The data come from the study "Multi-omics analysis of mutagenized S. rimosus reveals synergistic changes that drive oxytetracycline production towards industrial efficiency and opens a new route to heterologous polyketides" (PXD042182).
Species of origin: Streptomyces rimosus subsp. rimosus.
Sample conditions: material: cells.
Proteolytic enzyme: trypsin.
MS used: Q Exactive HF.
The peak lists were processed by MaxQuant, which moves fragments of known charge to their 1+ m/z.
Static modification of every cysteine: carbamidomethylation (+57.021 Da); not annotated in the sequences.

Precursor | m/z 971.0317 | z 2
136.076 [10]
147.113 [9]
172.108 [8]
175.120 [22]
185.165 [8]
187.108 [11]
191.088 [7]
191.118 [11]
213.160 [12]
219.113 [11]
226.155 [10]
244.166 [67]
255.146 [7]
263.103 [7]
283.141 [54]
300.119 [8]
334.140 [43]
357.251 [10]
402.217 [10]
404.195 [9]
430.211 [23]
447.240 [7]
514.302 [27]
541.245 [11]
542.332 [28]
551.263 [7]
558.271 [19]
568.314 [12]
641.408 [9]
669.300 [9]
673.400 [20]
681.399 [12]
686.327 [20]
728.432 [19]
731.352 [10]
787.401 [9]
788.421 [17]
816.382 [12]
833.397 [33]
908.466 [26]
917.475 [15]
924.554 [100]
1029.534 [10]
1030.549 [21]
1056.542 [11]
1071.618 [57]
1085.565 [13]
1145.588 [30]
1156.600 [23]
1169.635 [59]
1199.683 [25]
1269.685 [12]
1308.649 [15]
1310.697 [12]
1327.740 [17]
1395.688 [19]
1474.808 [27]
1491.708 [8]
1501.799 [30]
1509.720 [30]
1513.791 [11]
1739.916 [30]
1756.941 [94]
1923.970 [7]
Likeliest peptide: IAPGQFQQFPVSVGQLPK
Match probability: 99%
Close rivals: none
Formula: C91H141N23O24 | Intensity explained: 48% | Backbone bonds with an ion: 11 of 17 | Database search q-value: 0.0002 | Protein: YncI copper-binding domain-containing protein (SRIMR7_19120, A0ABY3Z1V5) | Residues: 145-162 | Protein's organism: Streptomyces rimosus | Order not shown by the fragments: I1-A2, P3-Q5, P10-V11, S12-V13, G14-Q15
Interpreted peaks: y1 (147.113) | y2-H2O (226.155) | y2 (244.166) | int PGQ (283.141) | y3 (357.251) | int QFQ (404.195) | int PGQF (430.211) | y5 (542.332) | int FQQF (551.263) | int PGQFQ (558.271) | int PVSVGQ (568.314) | int PGQFQQ (686.327) | y7 (728.432) | y9 (924.554) | y10 (1071.618) | y11 (1199.683) | y12 (1327.740) | y13 (1474.808) | y16-NH3 (1739.916) | y16 (1756.941)